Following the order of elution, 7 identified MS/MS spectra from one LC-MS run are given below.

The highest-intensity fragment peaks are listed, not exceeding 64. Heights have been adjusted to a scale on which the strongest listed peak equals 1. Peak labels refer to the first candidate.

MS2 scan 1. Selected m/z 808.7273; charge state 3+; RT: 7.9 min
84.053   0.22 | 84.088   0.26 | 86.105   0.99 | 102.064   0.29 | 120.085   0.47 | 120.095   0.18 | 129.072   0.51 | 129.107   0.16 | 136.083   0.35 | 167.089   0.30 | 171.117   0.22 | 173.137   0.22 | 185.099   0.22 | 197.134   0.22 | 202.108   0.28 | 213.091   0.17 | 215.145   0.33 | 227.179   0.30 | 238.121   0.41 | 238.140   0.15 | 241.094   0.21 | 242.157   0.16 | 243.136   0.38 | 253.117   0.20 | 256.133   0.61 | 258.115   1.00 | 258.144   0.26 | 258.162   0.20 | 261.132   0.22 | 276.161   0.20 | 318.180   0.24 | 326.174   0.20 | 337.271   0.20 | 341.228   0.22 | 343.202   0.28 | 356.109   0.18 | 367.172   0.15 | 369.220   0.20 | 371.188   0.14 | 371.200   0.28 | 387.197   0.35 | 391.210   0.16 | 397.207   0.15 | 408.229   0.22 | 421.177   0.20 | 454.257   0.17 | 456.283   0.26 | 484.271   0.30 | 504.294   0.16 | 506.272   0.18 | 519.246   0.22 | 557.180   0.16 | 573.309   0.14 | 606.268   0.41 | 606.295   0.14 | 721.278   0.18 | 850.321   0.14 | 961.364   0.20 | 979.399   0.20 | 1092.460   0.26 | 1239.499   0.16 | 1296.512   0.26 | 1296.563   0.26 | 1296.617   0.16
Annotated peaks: y4 at 519.246; y5 at 606.268; y7 at 850.321; y8 at 979.399; y9 at 1092.460; y11 at 1296.563; b4 at 371.188; b5 at 484.271; y2-H2O at 258.144; y8-H2O at 961.364
Match: GAEILIYPSAIGFLEEDSNEEK [0.90]
Elemental formula: C108H166N24O39 | Calculated mass: 2423.1744 Da | Mass error: -5.9 ppm

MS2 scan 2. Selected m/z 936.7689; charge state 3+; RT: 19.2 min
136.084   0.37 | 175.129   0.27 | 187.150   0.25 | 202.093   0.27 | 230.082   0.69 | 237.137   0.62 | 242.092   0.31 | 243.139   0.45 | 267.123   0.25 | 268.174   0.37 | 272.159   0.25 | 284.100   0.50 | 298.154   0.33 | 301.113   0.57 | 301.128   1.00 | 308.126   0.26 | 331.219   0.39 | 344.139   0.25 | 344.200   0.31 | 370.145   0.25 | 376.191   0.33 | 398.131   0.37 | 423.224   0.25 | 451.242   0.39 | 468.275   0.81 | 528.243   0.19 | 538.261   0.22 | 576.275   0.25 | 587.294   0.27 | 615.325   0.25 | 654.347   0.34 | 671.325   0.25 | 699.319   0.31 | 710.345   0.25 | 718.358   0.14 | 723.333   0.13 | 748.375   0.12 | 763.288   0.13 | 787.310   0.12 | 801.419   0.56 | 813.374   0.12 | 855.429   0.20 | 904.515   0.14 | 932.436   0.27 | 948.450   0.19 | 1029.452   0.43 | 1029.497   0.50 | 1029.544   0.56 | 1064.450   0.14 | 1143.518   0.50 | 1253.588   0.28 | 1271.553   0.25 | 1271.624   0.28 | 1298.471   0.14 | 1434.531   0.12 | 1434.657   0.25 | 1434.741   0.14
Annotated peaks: y4 at 468.275; y5 at 654.347; y6 at 801.419; y8 at 1029.497; y10 at 1271.624; y11 at 1434.657; b3 at 301.113; b5 at 528.243; y4-NH3 at 451.242; b4-NH3 at 398.131; b7-H2O at 710.345; internal SLA at 272.159
Match: NDANLSLATIEMTYQNPMFWHVGR [0.90]
Elemental formula: C124H186N34O37S2 | Calculated mass: 2807.3160 Da | Mass error: -11.1 ppm

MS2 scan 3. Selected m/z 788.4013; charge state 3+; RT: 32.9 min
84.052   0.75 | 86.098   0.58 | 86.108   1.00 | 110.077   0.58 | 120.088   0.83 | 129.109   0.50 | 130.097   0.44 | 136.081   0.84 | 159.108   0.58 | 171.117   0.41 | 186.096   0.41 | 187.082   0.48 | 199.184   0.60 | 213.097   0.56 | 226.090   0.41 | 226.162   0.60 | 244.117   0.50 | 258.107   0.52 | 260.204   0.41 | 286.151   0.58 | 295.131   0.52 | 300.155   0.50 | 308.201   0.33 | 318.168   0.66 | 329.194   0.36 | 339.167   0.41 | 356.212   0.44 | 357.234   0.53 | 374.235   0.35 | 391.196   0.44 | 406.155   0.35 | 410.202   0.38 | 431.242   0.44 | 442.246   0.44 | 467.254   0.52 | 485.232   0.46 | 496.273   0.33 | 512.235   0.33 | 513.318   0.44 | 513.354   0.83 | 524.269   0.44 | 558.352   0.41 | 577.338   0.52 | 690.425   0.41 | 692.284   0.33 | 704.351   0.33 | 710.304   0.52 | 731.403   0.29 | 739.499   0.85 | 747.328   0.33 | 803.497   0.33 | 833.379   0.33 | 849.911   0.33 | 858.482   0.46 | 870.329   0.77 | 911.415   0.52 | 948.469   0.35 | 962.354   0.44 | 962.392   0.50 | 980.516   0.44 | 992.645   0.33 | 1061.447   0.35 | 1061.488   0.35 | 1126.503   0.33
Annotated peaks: y5 at 577.338; y6 at 690.425; y7 at 803.497; b8 at 962.392; b9 at 1061.488; Imm-L/I at 86.098
Match: SSFC(+57.02)ITHEVGAEEILLGM(+15.99)LLK [0.90]
Elemental formula: C104H171N25O33S2 | Calculated mass: 2362.1913 Da | Mass error: -3.9 ppm

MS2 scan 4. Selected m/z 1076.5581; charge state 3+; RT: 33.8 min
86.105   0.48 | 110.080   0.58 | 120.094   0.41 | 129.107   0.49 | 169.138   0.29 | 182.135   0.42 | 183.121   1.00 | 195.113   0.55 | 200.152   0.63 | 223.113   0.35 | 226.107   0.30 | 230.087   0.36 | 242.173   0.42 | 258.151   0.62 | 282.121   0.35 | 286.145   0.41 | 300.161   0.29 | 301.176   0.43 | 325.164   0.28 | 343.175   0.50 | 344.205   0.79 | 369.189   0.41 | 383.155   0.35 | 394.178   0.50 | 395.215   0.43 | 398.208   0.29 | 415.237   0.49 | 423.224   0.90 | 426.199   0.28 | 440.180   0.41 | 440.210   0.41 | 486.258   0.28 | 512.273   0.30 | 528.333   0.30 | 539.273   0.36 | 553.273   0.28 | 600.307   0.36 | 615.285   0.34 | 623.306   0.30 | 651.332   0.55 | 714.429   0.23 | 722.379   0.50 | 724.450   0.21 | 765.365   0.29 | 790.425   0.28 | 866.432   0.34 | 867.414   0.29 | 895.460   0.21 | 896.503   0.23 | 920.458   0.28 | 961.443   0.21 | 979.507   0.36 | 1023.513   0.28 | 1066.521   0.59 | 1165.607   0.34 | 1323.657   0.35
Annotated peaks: y3 at 423.224; y5 at 651.332; y6 at 722.379; y8 at 866.432; y9 at 979.507; y10 at 1066.521; y11 at 1165.607; y13 at 1323.657; b4-NH3 at 383.155; b5-NH3 at 440.180; internal GHS at 282.121
Match: QVDGGLKPVFALGHSLGEVSAVSLSGALDFEK [0.90]
Elemental formula: C145H231N37O46 | Calculated mass: 3226.6874 Da | Mass error: -10.8 ppm | Species: Helicobacter pylori

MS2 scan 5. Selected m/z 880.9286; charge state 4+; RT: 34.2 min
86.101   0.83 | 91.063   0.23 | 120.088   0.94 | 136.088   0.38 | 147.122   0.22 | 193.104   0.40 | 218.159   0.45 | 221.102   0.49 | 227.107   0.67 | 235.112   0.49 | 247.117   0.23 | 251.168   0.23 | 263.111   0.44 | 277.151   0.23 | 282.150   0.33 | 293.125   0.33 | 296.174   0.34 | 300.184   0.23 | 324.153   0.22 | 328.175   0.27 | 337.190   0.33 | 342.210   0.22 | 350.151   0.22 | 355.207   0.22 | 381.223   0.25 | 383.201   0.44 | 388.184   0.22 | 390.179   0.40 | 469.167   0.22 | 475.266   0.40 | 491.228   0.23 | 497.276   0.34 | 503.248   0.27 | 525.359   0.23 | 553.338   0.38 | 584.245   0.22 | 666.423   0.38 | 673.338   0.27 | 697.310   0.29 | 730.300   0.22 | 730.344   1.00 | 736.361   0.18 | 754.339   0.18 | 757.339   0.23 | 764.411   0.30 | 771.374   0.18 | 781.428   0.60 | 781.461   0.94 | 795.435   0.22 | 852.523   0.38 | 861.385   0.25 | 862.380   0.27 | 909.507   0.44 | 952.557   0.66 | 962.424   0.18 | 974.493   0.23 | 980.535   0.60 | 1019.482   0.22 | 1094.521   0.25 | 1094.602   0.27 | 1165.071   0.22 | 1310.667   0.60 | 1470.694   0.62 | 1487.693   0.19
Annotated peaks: y6 at 730.344; y7 at 861.385; b5 at 553.338; b6 at 666.423; b7 at 781.461; b9 at 909.507; b10 at 980.535; b11 at 1094.602; b13 at 1310.667; b14 at 1470.694; b21^2 at 1165.071; y4-NH3^2 at 247.117; a10 at 952.557; internal PEYL at 503.248; y7 13C at 862.380
Match: RPSVLLDAGANTDC(+57.02)KPEYLIDFALMGYEYAK [0.90]
Elemental formula: C158H242N38O49S2 | Calculated mass: 3519.7054 Da | Mass error: -5.7 ppm | Species: Helicobacter pylori

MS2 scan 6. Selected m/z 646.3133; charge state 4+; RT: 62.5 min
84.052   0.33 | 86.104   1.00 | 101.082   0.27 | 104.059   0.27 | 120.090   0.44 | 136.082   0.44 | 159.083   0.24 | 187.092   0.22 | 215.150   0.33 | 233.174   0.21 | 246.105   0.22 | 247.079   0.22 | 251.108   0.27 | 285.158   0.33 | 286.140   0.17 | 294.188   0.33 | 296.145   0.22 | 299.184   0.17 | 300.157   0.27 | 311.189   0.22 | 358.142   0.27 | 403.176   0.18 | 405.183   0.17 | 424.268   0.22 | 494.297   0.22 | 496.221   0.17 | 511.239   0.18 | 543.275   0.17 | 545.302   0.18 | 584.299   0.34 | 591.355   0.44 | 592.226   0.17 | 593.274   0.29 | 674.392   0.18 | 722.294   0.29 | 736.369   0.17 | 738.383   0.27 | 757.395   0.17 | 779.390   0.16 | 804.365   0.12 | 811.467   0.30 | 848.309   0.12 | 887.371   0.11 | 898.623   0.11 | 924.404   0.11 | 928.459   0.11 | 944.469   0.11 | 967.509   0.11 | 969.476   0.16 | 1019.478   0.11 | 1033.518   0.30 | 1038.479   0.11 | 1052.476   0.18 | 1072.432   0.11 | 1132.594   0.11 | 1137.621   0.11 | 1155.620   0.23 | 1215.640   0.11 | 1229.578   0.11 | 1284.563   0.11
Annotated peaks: y4 at 494.297; y5 at 591.355; y6 at 738.383; y9 at 1033.518; y10 at 1132.594; b3 at 300.157; b6 at 584.299; y6-CH4SO at 674.392; y11-CH4SO at 1155.620
Match: DALNGIMDYLQESVGTHM(+15.99)PSIFK [0.90]
Elemental formula: C113H176N28O37S2 | Calculated mass: 2581.2193 Da | Mass error: +1.9 ppm

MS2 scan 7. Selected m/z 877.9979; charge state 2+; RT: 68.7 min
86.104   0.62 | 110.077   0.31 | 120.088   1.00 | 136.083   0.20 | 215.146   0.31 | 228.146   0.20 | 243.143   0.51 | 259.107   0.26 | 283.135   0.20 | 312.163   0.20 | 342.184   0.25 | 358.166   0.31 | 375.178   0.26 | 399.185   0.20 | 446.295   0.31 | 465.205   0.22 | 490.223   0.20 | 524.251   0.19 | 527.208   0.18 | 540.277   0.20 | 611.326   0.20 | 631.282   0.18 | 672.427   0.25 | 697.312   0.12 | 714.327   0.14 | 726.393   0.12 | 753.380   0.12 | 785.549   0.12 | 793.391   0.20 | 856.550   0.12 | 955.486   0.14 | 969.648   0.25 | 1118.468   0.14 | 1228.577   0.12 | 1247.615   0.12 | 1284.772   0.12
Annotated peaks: y6 at 672.427; y8 at 856.550; y9 at 969.648; y12 at 1284.772; b3 at 358.166; b5-H2O at 540.277
Match: LEDLSNNIAILIGTLR [0.90]
Elemental formula: C77H135N21O25 | Calculated mass: 1753.9938 Da | Mass error: -7.1 ppm | Species: Helicobacter pylori

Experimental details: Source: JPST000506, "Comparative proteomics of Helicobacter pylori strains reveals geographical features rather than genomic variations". Sample details: organism: Helicobacter pylori. The digestion used trypsin.